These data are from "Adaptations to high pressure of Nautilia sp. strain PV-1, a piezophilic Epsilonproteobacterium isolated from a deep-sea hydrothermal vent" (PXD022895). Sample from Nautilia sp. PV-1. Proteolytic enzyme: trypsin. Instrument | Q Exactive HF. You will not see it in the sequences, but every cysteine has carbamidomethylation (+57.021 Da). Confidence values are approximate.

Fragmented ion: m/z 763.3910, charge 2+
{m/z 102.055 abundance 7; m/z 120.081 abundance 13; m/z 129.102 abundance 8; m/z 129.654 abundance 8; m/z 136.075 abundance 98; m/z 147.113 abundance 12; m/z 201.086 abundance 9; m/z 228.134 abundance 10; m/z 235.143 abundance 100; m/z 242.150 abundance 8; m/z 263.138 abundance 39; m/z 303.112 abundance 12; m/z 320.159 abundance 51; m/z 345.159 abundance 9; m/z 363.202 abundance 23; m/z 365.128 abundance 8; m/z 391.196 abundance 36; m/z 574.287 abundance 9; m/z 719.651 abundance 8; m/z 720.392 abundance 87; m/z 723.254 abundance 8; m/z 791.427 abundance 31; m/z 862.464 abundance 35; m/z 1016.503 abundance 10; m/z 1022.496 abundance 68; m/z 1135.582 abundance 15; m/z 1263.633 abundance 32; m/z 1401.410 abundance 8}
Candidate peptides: {"YVGAICAAPYALEK": "near certain, 99%"}
Molecular formula: C70H108N16O20S
Explained intensity: 90%
Backbone bonds with an ion: 8 of 13
Protein match: DJ-1 (NAMH_0568, B9L8M6)
Position in protein: 98-111
Residues the ladder does not order: Y1-V2, P9-E13
Fragment assignments: Imm-E = 102.06; y1-H2O = 129.10; Imm-Y = 136.08; y1 = 147.11; internal VGA = 228.13; a2 = 235.14; internal GAI = 242.15; b2 = 263.14; internal CAA = 303.11; b3 = 320.16; internal AIC = 345.16; a4 = 363.20; b4 = 391.20; internal PYALE = 574.29; y6 = 720.39; y7 = 791.43; y8 = 862.46; y9 = 1022.50; y10 = 1135.58; y12 = 1263.63